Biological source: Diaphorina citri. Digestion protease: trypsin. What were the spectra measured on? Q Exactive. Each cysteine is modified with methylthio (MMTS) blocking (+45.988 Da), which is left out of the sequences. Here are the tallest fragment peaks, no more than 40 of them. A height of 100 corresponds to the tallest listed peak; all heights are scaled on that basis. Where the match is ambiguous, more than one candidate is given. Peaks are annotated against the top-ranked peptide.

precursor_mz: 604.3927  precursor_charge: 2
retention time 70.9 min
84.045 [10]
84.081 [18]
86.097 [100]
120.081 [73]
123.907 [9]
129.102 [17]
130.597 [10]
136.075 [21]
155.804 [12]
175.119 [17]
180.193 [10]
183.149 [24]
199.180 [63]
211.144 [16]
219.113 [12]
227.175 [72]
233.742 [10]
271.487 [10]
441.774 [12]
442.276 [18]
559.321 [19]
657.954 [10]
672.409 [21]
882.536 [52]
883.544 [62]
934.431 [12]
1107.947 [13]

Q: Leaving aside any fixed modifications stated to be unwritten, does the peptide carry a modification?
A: No, there is none to report.

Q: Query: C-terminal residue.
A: Residue: arginine (R).

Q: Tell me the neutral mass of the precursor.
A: 1206.771 Da, i.e. (m/z − 1.00728) × 2.

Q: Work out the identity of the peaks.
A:
ion	m/z
E-H2O immonium	84.05
L/I immonium	86.10
y1+	175.12
int(PL-CO)	183.15
a2+	199.18
int(PL)	211.14
b2+	227.18
y8++	441.77
y5+	559.32
y6+	672.41
y8+	882.54

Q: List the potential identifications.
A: LLVPLLAEAIR - 99%

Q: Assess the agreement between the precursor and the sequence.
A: m/z calculated: 604.3923. Resulting error: +0.7 ppm.

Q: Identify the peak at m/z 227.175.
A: The peak at m/z 227.175 is assigned to b2+, which represents the first 2 residues (LL), charge 1+.

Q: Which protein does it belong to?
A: 3-hydroxyacyl-CoA dehydrogenase (LOC103515549, A0A1S4EJ38), residues 212 to 222.